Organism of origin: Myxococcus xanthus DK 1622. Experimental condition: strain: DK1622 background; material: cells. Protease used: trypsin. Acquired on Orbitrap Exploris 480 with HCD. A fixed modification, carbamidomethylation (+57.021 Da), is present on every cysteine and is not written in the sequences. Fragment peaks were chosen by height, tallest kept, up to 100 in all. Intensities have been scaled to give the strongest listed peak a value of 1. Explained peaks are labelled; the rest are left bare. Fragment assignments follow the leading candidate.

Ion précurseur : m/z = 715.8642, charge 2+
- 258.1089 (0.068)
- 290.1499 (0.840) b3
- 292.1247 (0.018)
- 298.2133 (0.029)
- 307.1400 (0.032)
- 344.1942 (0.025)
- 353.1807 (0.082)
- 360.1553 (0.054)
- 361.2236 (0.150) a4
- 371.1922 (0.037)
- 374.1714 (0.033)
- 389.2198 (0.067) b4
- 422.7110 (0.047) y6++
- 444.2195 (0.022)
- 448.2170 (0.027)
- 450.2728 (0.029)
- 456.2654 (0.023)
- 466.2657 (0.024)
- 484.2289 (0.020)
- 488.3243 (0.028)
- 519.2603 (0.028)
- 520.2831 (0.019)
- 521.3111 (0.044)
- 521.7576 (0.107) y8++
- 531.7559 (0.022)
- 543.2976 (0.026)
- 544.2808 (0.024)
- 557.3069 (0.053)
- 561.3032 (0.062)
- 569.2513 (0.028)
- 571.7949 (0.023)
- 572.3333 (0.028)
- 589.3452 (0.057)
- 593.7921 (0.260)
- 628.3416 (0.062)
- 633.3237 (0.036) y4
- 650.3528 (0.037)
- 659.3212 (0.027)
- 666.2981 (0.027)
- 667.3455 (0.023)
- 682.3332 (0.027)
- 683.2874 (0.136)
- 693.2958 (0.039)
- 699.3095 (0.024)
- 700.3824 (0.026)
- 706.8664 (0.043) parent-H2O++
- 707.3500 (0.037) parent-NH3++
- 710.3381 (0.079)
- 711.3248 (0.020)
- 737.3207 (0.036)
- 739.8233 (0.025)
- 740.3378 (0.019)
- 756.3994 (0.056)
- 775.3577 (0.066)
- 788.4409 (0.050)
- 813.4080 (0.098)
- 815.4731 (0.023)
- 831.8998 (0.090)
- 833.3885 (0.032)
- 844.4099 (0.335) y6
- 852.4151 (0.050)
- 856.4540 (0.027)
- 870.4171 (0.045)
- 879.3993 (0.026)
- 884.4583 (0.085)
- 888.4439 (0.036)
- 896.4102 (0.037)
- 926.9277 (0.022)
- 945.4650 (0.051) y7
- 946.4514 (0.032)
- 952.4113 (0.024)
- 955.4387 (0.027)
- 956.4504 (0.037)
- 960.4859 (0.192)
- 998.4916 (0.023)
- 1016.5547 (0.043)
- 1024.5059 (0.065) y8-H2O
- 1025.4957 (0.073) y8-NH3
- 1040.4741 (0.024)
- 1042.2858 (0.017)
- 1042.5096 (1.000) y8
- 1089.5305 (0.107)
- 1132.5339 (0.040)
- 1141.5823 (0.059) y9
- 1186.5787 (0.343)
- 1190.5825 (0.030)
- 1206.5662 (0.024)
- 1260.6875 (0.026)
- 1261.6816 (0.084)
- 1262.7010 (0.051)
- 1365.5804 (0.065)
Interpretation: AAFVPTPNNWWK
P(correct): 0.90
Modifications: none
Formula: C70H95N17O16
Theoretical neutral mass: 1429.7143 Da
Observed mass: 1429.714 Da
Residues the ladder does not order: A1-F3, P7-N8, N9-K12
Probable second peptide in the scan: NMPEFYEAFGVK (2+, m/z 716.33): y4 450.2728, y5 521.3111, y6 650.3528, y8 960.4859, y9 1089.5305, y10 1186.5787